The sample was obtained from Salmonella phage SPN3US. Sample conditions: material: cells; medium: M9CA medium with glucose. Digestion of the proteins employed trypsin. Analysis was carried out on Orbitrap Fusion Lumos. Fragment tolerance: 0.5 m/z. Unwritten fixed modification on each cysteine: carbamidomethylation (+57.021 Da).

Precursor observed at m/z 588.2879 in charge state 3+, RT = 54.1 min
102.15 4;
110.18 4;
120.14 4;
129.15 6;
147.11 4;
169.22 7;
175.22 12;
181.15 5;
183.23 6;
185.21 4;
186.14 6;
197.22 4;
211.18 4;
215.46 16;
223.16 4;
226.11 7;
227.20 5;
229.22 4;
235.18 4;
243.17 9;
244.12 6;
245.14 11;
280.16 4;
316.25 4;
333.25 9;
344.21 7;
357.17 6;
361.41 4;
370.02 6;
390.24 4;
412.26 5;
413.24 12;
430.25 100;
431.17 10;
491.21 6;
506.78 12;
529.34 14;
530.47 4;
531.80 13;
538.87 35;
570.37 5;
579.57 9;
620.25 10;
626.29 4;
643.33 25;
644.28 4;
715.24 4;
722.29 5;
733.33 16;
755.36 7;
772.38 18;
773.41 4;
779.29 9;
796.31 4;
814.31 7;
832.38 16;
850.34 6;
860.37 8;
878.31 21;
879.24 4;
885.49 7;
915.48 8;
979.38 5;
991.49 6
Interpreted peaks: y1 (175.22), y3 (333.25), y4 (430.25), y5 (529.34), y6 (643.33), y7 (772.38), y8 (885.49), y13²⁺ (733.33), b2 (129.15), b7 (722.29), b8 (779.29), b8²⁺ (390.24), b9 (878.31), b10 (991.49), y4-H2O (412.26), y4-NH3 (413.24), y6-NH3 (626.29), y7-NH3 (755.36), b9-H2O (860.37), y4 isotope (431.17), y5 isotope (530.47), y6 isotope (644.28), y7 isotope (773.41), b9 isotope (879.24)
Best hit: AGLGM(ox)M(ox)EGVLENVPSAR (99%)
Elemental formula: C72H123N21O26S2 | Precursor mass error: +1.7 ppm | Share of listed intensity explained: 52% | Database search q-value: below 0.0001 | Measured neutral mass: 1761.842 Da | Residues whose order the peaks leave open: A1-G2, L3-G4, M5-E7, S15-A16